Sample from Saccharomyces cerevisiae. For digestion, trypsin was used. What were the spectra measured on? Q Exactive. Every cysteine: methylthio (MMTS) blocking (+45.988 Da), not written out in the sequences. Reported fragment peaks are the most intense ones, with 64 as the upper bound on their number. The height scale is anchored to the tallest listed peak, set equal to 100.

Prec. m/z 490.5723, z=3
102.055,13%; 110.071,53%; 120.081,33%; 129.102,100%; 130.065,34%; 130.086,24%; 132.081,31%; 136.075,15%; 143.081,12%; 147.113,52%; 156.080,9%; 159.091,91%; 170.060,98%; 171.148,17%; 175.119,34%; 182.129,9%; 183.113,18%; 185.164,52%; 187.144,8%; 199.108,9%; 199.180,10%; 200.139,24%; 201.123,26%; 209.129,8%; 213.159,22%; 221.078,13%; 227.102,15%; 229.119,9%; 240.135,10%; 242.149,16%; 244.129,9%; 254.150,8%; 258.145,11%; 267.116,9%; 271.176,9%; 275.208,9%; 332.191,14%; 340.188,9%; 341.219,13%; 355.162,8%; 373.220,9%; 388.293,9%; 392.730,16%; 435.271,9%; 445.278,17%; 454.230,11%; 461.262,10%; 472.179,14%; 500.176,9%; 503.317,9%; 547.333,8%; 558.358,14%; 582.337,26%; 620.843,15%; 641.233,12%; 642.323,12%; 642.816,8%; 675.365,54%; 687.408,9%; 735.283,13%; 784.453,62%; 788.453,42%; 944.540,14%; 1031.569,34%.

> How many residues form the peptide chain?
Peptide length = 12 residues.

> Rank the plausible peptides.
1. WCVNHPEILGQK 99%

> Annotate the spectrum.
Imm-E at 102.055 | Imm-H at 110.071 | y1-H2O+ at 129.102 | y1-NH3+ at 130.086 | y1+ at 147.113 | Imm-W at 159.091 | y2-NH3+ at 258.145 | y5-NH3++ at 271.176 | y3+ at 332.191 | int. PEI at 340.188 | y7++ at 392.730 | y4+ at 445.278 | y8++ at 461.262 | int. CVNH at 500.176 | y5+ at 558.358 | y11++ at 642.323 | y6+ at 687.408 | y7+ at 784.453

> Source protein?
Putative RNA-binding protein involved in heterochromatin assembly (NRP1, P32770), residues 122 to 133.

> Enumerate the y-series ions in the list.
y1, y3, y4, y5, y6, y7, y8 and y11.

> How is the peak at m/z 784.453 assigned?
The peak at m/z 784.453 belongs to y7+, i.e. the last 7 residues (PEILGQK), charge 1+.

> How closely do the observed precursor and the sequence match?
From the calculated m/z, 490.5725, an error of -0.3 ppm follows.